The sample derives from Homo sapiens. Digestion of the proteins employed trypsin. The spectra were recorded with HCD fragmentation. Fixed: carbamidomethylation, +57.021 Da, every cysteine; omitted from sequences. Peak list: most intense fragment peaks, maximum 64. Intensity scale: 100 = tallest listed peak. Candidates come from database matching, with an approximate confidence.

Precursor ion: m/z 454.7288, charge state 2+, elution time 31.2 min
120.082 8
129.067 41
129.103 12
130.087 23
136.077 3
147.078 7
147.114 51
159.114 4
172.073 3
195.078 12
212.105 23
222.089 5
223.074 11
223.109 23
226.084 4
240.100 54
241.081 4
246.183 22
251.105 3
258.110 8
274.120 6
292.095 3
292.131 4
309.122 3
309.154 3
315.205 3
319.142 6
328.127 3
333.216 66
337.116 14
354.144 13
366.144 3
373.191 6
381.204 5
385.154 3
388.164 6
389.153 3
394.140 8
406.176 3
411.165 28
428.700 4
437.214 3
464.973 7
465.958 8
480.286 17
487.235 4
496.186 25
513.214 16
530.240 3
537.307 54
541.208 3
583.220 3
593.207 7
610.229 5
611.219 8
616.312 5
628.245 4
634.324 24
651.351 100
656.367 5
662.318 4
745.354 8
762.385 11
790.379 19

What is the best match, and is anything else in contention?
EQNGFSVK 99%

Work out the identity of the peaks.
imm. F at 120.08, y1-H2O at 129.10, y1-NH3 at 130.09, y1 at 147.11, internal NG at 172.07, b2-H2O at 240.10, b2-NH3 at 241.08, y2 at 246.18, b2 at 258.11, internal GFS-H2O at 274.12, internal GFS at 292.13, y3-H2O at 315.21, internal NGF at 319.14, y3 at 333.22, b3-H2O at 354.14, y7-H2O++ at 381.20, internal NGFS at 406.18, b4-H2O at 411.17, y4 at 480.29, y5 at 537.31, y6-NH3 at 634.32, y6 at 651.35, y7-NH3 at 762.39

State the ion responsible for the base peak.
m/z 651.351 is y6: the last 6 residues (NGFSVK), charge 1+.